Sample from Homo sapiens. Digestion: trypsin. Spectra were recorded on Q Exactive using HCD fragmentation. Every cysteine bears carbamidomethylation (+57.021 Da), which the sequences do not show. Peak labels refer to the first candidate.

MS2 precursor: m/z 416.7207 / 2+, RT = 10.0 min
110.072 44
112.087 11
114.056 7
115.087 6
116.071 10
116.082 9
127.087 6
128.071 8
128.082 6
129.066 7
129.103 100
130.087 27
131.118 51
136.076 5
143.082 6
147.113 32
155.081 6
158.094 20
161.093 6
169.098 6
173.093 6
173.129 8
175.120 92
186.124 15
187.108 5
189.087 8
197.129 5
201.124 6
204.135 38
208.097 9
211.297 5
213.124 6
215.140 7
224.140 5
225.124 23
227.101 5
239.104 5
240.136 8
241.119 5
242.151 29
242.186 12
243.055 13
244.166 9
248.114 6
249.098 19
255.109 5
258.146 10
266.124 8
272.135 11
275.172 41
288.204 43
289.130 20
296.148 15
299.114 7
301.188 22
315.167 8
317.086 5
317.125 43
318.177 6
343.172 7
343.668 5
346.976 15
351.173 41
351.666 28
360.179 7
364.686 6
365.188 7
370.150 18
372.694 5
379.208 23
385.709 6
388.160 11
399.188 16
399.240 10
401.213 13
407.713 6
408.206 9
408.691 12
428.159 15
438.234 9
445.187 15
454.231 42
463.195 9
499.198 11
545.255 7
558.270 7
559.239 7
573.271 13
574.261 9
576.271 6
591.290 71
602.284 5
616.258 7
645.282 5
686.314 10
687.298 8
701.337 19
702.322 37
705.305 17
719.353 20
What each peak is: 147.113 -> y1 | 204.135 -> y2 | 275.172 -> y3 | 438.234 -> y4 | 591.290 -> y5 | 296.148 -> y5^2 | 719.353 -> y6 | 360.179 -> y6^2 | 242.151 -> b2 | 558.270 -> b4 | 343.668 -> b6^2 | 129.103 -> y1-18 | 130.087 -> y1-17 | 186.124 -> y2-18 | 187.108 -> y2-17 | 258.146 -> y3-17 | 574.261 -> y5-17 | 702.322 -> y6-17 | 351.666 -> y6-17^2 | 224.140 -> b2-18 | 225.124 -> b2-17 | 407.713 -> p-18^2 | 408.206 -> p-17^2 | 388.160 -> int. H[Oxidation]YA | 445.187 -> int. QH[Oxidation]Y | 110.072 -> imm H | 136.076 -> imm Y
Top candidate: IQH[Oxidation]YAGK (very low)
Observed mass: 831.427 Da